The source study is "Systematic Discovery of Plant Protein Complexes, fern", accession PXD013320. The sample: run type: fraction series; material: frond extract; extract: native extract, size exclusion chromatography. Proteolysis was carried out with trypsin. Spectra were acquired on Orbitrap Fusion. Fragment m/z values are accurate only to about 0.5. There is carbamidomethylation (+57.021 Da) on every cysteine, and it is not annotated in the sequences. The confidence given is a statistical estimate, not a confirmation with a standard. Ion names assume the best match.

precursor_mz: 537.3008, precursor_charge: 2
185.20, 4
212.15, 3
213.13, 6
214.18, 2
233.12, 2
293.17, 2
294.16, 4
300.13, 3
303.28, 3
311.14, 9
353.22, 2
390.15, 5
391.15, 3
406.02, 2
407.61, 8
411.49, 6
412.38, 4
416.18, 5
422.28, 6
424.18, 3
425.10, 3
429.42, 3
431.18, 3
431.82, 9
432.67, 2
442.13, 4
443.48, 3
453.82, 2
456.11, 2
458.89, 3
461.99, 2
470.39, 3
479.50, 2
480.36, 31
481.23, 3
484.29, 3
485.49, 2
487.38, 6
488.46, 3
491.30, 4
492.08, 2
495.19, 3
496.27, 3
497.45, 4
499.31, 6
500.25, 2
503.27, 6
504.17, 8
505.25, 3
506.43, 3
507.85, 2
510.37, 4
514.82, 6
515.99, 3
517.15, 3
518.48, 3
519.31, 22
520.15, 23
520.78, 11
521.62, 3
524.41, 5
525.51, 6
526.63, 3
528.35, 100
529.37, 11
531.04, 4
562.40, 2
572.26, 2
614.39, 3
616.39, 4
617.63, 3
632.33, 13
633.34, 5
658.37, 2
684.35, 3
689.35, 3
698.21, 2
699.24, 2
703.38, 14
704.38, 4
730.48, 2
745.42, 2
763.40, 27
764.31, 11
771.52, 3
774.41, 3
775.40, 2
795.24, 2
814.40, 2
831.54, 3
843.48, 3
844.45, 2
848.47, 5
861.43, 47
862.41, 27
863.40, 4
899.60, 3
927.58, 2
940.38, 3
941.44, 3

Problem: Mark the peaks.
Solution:
mz,ion
416.18,y(3) +LQR
487.38,y(4) +A
616.39,y(5) +E
703.38,y(6) +S
774.41,y(7) +A
861.43,y(8) +S
213.13,b(2) +LV
300.13,b(3) +S
658.37,b(7)
353.22,b(4)-H2O
185.20,a(2)
528.35,precursor-H2O++
704.38,y(6) iso1
862.41,y(8) iso1

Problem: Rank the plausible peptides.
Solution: LVSASEALQR, secure

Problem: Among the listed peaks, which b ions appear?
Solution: b2, b3 and b7.

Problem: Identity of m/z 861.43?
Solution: At m/z 861.43: y(8), corresponding to the last 8 residues (SASEALQR), charge 1+.

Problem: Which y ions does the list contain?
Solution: y3, y4, y5, y6, y7 and y8.

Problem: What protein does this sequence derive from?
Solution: Uncharacterized protein (KP509_24G066300, A0A8T2RW13), residues 50 to 59.